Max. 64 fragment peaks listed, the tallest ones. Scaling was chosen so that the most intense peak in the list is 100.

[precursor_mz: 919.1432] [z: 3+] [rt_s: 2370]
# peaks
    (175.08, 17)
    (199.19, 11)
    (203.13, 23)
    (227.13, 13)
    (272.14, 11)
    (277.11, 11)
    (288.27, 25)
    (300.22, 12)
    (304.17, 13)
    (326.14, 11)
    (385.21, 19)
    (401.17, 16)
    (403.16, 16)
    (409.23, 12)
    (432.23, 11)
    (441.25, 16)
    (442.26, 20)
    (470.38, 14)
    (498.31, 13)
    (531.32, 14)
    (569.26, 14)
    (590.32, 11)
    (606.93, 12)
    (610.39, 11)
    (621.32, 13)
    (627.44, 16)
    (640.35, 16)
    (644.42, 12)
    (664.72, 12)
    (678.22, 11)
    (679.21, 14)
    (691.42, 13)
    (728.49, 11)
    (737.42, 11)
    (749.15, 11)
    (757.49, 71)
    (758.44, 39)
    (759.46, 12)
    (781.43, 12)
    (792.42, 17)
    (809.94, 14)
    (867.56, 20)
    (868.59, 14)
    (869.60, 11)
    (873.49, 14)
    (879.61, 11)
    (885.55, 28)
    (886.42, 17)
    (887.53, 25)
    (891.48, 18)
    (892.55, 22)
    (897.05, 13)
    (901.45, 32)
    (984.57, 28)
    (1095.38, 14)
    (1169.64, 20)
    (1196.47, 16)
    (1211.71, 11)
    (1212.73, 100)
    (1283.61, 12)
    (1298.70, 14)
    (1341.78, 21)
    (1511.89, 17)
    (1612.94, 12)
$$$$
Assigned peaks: y1 +R 175.08 | y2 +I 288.27 | y3 +D 403.16 | y7 757.49 | y8 +Q 885.55 | y9 +V 984.57 | y11 +GQ 1169.64 | b2 +YL 277.11 | b6 679.21 | b7 +L 792.42 | b8 +V 891.48 | y3-H2O 385.21 | y12-H2O^2 640.35 | y15-H2O^2 809.94 | b8-H2O 873.49 | y16-H2O^2 or y8-H2O 867.56 | y7+i 758.44 | y8+i 886.42
Hits:
1. YLESGELVIDPLEQGQVQPASVDIR (strong, 90%)
Mods: none; Formula: C121H195N31O42; Mass error: +0.1 ppm; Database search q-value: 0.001; Neutral mass: 2754.408 Da

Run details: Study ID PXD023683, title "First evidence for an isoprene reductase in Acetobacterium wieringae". Sample details: organism: enrichment culture (Acetobacterium wieringae and Comamonas sp.); material: cells; medium: H2/bicarbonate minimal medium; treatment: no isoprene; time: 10 days. Proteins were cut into peptides with trypsin. Instrument used: Orbitrap Fusion Lumos. Fragmentation used: HCD. Expect fragment mass errors of up to 0.5 m/z.